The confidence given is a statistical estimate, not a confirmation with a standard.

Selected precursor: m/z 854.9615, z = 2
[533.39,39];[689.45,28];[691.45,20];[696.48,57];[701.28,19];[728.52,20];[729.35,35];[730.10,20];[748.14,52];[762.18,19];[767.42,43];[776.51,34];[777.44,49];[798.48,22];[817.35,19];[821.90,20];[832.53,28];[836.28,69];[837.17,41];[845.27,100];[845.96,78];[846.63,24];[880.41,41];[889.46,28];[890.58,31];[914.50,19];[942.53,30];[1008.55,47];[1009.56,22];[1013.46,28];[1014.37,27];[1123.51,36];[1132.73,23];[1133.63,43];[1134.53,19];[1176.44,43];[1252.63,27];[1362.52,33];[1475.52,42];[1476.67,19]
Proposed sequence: LTIEEDKLAYWISK - 99%
PTMs: none
Elemental formula: C80H125N17O24
Monoisotopic mass: 1707.9083 Da
Intensity explained: 51%
Neutral mass: 1707.908 Da
Annotated peaks: p-H2O^2 at 845.96, y5 at 696.48, y12^2 at 748.14, y8 at 1008.55, y6 at 767.42, b10 at 1176.44, b12 at 1475.52, y7 at 880.41, y4 at 533.39, y9 at 1123.51, b11 at 1362.52, b8 at 942.53, b9 at 1013.46, y10 at 1252.63, y13^2 at 798.48, y8 iso1 at 1009.56, y11^2 at 691.45, b12 iso1 at 1476.67, b6 at 701.28, a8 at 914.50

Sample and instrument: Organisms in this study: Bathymodiolus thermophilus and Bathymodiolus azoricus. Sample conditions: material: gill tissue. Proteins were cut into peptides with trypsin. MS2 resolution: low (0.5 m/z tolerance).